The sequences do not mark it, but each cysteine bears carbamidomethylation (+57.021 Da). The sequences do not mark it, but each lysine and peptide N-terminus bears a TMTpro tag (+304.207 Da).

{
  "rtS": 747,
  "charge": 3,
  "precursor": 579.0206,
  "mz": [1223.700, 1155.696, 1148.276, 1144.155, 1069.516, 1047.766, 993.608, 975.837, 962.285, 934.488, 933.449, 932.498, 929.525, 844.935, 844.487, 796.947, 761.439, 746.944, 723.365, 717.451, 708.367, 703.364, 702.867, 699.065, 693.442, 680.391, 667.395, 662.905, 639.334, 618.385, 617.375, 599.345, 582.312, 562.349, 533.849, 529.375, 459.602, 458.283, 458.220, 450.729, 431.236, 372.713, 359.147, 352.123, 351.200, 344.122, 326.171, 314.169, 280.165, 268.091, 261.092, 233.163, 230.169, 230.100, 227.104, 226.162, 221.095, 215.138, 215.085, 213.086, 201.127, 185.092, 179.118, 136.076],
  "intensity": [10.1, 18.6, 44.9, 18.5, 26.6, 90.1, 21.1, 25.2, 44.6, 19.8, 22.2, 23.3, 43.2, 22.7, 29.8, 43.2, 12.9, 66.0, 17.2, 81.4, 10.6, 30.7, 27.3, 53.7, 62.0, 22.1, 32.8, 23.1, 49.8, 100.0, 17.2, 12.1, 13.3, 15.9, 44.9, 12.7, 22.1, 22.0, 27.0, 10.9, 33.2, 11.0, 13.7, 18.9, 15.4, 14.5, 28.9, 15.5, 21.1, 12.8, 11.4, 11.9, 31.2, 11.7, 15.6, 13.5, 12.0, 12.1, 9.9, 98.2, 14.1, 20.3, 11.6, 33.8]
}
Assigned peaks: 226.16 -> y1 2+, 562.35 -> y2-H2O, 618.39 -> b3, 693.44 -> y3, 717.45 -> b4, 929.53 -> b6, 1155.70 -> b8
Candidate sequences:
- LAEVPDLLEK [95%]
Molecular formula: C67[13C]14H137N13[15N]4O23; Calculated monoisotopic mass: 1734.0424 Da; Precursor mass error: -1.4 ppm; Bonds covered: 6 of 9; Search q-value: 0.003; From protein: Receptor tyrosine-protein kinase erbB-3 (ERBB3, P21860); Precursor neutral mass: 1734.040 Da; Order not shown by the fragments: L1-E3, P5-D6

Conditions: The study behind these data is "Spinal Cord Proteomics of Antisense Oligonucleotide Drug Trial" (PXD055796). Source species: Homo sapiens. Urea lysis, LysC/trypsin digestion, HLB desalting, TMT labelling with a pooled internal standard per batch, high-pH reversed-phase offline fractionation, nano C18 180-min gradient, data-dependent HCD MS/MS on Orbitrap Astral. Cleaved with trypsin. Tandem mass spectra were obtained on Orbitrap Astral by means of HCD fragmentation.